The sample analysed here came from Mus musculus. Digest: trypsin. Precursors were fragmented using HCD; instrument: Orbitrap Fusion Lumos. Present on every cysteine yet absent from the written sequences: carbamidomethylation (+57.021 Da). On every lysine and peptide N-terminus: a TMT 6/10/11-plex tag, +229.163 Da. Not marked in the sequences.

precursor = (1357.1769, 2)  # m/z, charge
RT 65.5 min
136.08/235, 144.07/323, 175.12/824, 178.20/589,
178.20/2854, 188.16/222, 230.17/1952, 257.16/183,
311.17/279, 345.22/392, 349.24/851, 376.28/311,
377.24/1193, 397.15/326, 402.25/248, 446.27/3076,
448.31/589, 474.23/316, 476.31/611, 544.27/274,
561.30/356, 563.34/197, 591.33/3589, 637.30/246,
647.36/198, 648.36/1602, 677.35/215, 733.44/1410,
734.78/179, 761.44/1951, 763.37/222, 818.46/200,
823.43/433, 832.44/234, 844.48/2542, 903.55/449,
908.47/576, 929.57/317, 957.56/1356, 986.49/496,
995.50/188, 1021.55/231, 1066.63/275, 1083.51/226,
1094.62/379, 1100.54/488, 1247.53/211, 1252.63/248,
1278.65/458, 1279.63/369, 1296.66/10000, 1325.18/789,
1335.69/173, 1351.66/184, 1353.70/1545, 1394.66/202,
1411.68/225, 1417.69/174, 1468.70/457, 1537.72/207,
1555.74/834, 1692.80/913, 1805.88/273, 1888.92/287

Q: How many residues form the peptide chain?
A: Residues: 22.

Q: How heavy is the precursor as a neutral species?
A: Subtract 1.00728 from the m/z and multiply the result by 2: 2712.339 Da.

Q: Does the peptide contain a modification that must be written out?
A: Yes, the peptide has oxidation on M6.

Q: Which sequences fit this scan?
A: FVDGLM[Oxidation]IHSGDPVNYYVDTAVR (confidence 0.99)

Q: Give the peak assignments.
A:
m/z 175.12: y1
m/z 345.22: y3
m/z 446.27: y4
m/z 561.30: y5
m/z 823.43: y7
m/z 986.49: y8
m/z 1100.54: y9
m/z 1296.66: y11
m/z 1411.68: y12
m/z 1468.70: y13
m/z 1555.74: y14
m/z 1692.80: y15
m/z 1805.88: y16
m/z 377.24: b1
m/z 476.31: b2
m/z 591.33: b3
m/z 648.36: b4
m/z 761.44: b5
m/z 908.47: b6
m/z 1021.55: b7
m/z 1417.69: b11
m/z 257.16: y2-NH3
m/z 544.27: y5-NH3
m/z 1083.51: y9-NH3
m/z 1278.65: y11-H2O
m/z 1279.63: y11-NH3
m/z 1394.66: y12-NH3
m/z 1537.72: y14-H2O
m/z 1888.92: y17-CH4SO
m/z 844.48: b6-CH4SO
m/z 957.56: b7-CH4SO
m/z 1094.62: b8-CH4SO
m/z 1353.70: b11-CH4SO
m/z 349.24: a1
m/z 448.31: a2
m/z 563.34: a3
m/z 733.44: a5
m/z 1325.18: p-CH4SO(2+)
m/z 311.17: PVN internal
m/z 397.15: HSGD internal
m/z 474.23: PVNY internal
m/z 637.30: PVNYY internal
m/z 136.08: imm. Y
m/z 230.17: tag ion